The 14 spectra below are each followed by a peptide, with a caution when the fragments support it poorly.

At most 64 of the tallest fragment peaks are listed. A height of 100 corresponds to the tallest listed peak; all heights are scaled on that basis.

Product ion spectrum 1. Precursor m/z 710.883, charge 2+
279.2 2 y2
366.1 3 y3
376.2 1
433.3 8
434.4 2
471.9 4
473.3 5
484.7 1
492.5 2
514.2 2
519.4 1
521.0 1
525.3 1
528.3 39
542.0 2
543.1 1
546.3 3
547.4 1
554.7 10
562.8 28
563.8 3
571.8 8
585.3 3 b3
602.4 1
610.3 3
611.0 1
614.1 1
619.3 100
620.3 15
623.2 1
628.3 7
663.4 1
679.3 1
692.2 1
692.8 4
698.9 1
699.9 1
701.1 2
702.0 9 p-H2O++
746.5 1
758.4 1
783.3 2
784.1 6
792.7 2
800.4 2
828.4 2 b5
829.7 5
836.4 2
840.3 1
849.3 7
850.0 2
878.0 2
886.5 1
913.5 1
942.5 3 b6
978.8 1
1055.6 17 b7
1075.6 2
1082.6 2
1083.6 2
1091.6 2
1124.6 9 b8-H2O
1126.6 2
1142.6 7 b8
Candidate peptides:
1) [TMT6plex]-QNIQDNISLF: probable, 85%
2) something else: unlikely, 15%
Peptide ends: one end was not made by the enzyme

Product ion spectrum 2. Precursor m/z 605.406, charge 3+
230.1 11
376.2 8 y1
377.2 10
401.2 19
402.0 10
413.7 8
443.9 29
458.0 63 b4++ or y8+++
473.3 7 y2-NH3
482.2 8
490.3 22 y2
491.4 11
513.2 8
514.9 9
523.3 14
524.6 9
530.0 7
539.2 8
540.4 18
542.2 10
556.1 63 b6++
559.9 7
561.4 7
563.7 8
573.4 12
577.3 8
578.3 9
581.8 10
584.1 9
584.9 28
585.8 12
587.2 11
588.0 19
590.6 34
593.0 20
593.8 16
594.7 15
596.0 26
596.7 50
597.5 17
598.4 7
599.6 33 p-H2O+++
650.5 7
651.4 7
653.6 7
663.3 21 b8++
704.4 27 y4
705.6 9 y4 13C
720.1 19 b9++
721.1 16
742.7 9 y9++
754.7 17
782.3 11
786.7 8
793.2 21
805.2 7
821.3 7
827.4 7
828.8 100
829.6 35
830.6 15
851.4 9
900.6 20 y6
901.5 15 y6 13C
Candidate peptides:
1) [TMT6plex]-TLK[TMT6plex]LPVTINK[TMT6plex]: confident, 99%
Peptide ends: one end was not made by the enzyme

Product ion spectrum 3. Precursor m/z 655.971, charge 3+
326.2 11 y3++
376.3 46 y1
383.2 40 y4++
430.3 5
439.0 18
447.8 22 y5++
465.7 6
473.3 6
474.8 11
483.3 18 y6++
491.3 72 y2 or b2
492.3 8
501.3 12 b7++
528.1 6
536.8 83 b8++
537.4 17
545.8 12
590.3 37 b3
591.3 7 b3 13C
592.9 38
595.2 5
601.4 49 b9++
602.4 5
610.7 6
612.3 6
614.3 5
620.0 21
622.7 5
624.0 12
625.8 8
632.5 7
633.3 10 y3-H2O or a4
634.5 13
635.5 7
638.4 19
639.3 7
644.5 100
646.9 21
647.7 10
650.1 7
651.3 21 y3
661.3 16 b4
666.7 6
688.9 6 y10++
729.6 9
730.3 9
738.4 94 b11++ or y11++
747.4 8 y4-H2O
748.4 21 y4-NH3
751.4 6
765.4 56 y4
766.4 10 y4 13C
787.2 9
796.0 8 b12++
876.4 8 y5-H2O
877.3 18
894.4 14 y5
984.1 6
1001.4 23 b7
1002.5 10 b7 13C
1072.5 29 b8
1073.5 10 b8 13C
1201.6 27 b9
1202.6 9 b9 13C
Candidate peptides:
1) [TMT6plex]-TC[Carbamidomethyl]VAD[Dehydrated]ENAENC[Carbamidomethyl]DK[TMT6plex]: likely, 65%
2) [TMT6plex]-TC[Carbamidomethyl]VADE[Dehydrated]NAENC[Carbamidomethyl]DK[TMT6plex]: unlikely, 20%
3) something else: unlikely, 15%

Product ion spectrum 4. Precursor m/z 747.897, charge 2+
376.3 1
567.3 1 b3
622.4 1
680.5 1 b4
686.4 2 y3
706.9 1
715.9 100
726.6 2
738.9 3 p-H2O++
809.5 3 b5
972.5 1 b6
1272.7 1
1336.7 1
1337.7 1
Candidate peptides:
1) [TMT6plex]-SSYLEYM[Oxidation]K[TMT6plex]: probable, 90%
Peptide ends: one end was not made by the enzyme

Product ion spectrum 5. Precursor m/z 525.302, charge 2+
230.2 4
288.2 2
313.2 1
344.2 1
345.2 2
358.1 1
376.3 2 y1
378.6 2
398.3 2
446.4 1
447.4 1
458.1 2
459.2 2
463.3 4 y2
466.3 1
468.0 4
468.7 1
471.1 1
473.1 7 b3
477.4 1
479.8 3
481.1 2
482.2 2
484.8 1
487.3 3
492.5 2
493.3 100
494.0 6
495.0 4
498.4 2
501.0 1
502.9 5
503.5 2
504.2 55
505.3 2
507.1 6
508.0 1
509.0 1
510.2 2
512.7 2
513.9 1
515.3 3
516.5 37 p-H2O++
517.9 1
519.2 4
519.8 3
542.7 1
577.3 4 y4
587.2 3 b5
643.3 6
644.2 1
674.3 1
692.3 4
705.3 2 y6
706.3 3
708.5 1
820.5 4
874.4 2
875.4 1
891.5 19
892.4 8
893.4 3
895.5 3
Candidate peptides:
1) [TMT6plex]-DGAGGSK[TMT6plex]: possible, 50%
2) something else: possible, 50%

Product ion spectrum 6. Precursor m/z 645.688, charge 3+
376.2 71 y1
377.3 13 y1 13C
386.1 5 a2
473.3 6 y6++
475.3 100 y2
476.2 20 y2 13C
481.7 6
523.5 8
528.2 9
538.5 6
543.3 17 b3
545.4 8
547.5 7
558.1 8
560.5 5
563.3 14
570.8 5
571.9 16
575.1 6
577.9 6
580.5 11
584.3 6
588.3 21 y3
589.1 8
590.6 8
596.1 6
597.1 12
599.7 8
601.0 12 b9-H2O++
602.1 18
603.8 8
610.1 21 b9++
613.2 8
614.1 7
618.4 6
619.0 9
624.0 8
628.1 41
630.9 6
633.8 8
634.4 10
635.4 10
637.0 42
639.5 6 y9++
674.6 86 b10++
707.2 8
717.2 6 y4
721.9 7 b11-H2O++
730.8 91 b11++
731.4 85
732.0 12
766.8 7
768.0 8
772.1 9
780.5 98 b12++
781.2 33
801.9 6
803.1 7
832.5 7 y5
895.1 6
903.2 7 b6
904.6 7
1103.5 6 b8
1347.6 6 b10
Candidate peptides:
1) [TMT6plex]-ALEN[Deamidated]NMSLDEIVK[TMT6plex]: possible, 50%
2) [TMT6plex]-ALENN[Deamidated]MSLDEIVK[TMT6plex]: possible, 45%

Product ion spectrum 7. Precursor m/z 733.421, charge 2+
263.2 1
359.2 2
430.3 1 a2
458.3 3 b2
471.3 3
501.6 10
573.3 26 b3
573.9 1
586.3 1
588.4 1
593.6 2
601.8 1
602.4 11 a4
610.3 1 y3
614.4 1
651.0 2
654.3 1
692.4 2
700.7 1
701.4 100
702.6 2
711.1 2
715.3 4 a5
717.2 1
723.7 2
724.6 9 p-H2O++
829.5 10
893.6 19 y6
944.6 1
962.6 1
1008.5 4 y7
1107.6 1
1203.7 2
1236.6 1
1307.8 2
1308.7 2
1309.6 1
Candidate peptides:
1) [TMT6plex]-EVN[Deamidated]GILM[Oxidation]SK[TMT6plex]: confident, 98%

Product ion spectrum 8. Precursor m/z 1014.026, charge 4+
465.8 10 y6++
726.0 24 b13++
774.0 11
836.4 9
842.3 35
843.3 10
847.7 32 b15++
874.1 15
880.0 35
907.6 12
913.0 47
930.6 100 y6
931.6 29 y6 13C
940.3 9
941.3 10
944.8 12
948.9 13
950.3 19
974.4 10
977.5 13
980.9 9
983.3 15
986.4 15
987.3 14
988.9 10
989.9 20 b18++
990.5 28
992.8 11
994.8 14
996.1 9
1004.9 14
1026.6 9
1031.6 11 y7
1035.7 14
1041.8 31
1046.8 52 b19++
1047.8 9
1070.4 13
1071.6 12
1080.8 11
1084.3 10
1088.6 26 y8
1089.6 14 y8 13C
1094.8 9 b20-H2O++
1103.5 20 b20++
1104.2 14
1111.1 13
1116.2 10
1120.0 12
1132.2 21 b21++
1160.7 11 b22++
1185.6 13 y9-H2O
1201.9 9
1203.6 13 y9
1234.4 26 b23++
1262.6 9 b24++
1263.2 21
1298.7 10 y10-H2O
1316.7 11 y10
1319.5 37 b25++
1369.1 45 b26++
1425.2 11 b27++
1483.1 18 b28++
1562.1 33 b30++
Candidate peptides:
1) [TMT6plex]-GATWVALHN[Deamidated]GGGVGWGEVINGGFGLVLDGTPEAEQK[TMT6plex] via the M+1 peak: probable, 90%

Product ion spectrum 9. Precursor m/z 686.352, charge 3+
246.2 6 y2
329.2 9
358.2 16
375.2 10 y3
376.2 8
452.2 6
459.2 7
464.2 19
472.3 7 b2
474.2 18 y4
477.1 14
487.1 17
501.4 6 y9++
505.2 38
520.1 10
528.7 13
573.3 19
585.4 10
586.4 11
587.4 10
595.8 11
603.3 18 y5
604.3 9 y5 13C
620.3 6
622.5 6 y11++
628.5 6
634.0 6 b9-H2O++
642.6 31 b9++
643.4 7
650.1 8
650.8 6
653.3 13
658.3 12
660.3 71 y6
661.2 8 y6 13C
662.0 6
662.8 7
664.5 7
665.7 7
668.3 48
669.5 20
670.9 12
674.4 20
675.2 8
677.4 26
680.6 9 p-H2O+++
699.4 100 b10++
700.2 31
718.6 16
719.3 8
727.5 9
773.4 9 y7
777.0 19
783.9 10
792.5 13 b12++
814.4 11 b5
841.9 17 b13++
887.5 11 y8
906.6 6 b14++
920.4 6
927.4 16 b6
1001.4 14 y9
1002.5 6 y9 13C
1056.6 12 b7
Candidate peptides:
1) [TMT6plex]-NQN[Deamidated]INLENNLGEVEAR: probable, 90%

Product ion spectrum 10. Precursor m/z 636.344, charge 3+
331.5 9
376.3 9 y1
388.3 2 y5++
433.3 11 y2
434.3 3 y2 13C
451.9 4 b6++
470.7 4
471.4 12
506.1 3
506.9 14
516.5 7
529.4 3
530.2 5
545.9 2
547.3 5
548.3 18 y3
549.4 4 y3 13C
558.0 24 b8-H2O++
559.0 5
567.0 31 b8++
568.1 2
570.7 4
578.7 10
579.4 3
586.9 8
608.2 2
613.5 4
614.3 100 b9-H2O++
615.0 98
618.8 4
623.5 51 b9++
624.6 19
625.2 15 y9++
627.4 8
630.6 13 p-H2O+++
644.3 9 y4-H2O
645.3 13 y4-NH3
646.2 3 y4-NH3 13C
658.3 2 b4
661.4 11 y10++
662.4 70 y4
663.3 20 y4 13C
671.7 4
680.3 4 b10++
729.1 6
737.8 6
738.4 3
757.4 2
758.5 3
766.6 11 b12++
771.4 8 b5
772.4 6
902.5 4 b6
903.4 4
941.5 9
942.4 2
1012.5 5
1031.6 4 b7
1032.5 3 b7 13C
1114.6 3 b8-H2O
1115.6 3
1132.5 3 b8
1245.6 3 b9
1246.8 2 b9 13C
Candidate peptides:
1) [TMT6plex]-DEIAIMETINN[Deamidated]GK[TMT6plex]: probable, 90%
2) [TMT6plex]-DEIAIMETIN[Deamidated]NGK[TMT6plex]: unlikely, 5%

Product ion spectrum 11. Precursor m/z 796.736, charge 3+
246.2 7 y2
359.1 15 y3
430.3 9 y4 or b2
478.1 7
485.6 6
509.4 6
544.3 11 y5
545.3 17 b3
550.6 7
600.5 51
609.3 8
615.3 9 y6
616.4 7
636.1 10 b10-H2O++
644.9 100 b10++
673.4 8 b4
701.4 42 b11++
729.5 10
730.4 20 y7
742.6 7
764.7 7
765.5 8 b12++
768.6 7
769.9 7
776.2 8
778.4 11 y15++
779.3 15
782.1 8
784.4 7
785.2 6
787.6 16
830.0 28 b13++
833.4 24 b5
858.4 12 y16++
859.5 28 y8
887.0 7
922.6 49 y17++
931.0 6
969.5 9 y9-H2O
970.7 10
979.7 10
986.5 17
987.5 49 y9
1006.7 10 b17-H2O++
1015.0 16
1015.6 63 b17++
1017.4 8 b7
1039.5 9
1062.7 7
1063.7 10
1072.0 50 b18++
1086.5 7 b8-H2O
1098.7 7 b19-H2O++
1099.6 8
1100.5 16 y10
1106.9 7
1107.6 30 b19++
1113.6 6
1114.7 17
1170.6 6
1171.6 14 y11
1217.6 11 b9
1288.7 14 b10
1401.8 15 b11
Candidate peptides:
1) [TMT6plex]-ISDQC[Carbamidomethyl]PSSLAIQEN[Deamidated]ANALAR: likely, 70%
2) [TMT6plex]-ISDQC[Carbamidomethyl]PSSLAIQENAN[Deamidated]ALAR: unlikely, 20%

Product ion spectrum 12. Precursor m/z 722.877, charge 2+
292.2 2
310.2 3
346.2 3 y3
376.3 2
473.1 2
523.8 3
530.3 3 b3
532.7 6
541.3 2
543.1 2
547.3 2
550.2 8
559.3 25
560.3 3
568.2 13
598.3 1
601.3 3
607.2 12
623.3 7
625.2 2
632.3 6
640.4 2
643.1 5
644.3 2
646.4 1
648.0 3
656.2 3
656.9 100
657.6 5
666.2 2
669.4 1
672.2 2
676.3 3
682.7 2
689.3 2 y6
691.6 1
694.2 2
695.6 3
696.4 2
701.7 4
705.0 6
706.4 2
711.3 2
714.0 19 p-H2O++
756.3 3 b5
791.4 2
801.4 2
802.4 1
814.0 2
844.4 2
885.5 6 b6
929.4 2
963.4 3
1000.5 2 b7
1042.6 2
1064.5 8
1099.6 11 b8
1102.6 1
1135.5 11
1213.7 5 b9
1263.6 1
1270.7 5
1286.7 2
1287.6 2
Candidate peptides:
1) [TMT6plex]-QN[Deamidated]GLLEDVNVN: probable, 85%
2) [TMT6plex]-Q[Deamidated]NGLLEDVNVN: unlikely, 10%

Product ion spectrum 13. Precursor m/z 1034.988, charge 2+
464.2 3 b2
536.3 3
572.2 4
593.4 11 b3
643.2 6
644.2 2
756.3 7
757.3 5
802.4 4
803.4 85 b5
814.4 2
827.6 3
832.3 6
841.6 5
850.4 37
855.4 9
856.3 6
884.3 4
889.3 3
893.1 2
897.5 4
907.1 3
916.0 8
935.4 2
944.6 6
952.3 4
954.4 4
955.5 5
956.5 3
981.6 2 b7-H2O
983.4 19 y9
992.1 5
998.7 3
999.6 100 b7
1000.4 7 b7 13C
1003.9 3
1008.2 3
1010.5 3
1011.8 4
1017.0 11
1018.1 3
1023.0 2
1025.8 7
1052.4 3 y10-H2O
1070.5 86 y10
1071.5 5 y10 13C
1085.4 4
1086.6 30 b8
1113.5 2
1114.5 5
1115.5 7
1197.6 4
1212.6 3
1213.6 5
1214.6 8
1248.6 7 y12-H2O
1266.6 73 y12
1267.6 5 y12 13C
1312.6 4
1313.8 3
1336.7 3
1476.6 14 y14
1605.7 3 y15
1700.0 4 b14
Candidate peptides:
1) [TMT6plex]-SFEPLPVSPSDDQAMGY: probable, 90%
Peptide ends: one end was not made by the enzyme

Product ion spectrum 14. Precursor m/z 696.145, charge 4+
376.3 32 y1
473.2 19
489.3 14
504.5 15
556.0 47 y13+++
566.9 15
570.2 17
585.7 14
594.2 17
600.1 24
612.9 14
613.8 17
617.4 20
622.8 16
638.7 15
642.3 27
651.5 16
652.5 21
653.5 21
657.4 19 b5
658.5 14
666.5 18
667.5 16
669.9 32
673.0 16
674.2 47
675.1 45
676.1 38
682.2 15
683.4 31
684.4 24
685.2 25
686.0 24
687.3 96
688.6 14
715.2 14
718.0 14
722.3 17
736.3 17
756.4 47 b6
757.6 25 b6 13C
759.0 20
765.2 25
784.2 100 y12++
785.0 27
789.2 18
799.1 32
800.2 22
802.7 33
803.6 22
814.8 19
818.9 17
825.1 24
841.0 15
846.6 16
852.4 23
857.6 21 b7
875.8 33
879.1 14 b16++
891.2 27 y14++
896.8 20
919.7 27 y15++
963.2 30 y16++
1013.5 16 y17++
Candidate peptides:
1) [TMT6plex]-ISVAGVTSGN[Deamidated]VGYLAHAIHQVTK[TMT6plex]: likely, 80%
2) something else: unlikely, 20%

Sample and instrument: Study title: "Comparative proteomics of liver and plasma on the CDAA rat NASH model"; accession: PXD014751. Taxonomy: Rattus norvegicus. The sample: strain: Han Wistar (RjHan:WI); time: 12 weeks on diet; diet: CDAA and CSAA animals mixed in one TMT plex. Protease: trypsin. Which instrument and fragmentation? Orbitrap Fusion Lumos and CID. Expect fragment mass errors of up to 0.5 m/z.